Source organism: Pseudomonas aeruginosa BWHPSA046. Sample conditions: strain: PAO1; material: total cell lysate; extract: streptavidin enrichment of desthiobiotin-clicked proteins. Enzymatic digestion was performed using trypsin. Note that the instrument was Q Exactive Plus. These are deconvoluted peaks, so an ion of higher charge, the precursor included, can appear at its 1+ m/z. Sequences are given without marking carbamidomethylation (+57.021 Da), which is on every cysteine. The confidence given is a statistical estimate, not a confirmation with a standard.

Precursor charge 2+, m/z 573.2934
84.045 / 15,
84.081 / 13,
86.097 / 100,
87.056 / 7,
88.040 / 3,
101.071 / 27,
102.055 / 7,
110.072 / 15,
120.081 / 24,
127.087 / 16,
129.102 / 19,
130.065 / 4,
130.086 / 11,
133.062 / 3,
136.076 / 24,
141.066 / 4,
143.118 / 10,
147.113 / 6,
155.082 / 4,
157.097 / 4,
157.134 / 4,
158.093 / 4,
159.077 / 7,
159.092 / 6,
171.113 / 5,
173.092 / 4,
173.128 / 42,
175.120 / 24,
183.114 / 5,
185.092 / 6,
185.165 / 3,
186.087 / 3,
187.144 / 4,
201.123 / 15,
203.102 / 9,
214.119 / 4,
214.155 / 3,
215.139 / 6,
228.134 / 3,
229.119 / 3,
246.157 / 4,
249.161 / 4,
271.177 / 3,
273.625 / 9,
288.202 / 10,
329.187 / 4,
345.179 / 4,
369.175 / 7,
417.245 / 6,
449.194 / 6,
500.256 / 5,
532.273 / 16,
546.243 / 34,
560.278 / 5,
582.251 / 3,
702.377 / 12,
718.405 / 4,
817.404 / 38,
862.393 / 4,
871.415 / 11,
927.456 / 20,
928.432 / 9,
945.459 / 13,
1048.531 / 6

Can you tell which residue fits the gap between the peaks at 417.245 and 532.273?
The match is aspartate (D): gap 115.028, residue mass 115.027.

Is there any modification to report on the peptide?
Negative.

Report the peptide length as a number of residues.
Peptide length = 10 residues.

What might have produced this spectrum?
SLQDGIDEIR
Probability correct: 99%
Close rivals: none

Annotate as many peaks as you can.
84.045 immonium E-H2O | 86.097 immonium L/I | 88.040 immonium D | 101.071 immonium Q | 102.055 immonium E | 143.118 internal GI-CO | 158.093 y1-NH3 | 171.113 internal GI | 173.128 a2 | 175.120 y1 | 183.114 b2-H2O | 201.123 b2 | 229.119 internal ID | 271.177 y2-NH3 | 288.202 y2 | 329.187 b3 | 417.245 y3 | 532.273 y4 | 702.377 y6 | 817.404 y7 | 927.456 y8-H2O | 928.432 y8-NH3 | 945.459 y8

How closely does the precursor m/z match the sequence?
Referenced to the computed m/z of 573.2935, the error is -0.1 ppm.

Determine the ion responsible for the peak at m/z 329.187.
m/z 329.187 is assigned as b3, that is, the first 3 residues (SLQ), charge 1+.

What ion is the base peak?
That peak, m/z 86.097, is immonium L/I: the immonium ion of leucine or isoleucine.

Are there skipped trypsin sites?
No site was missed.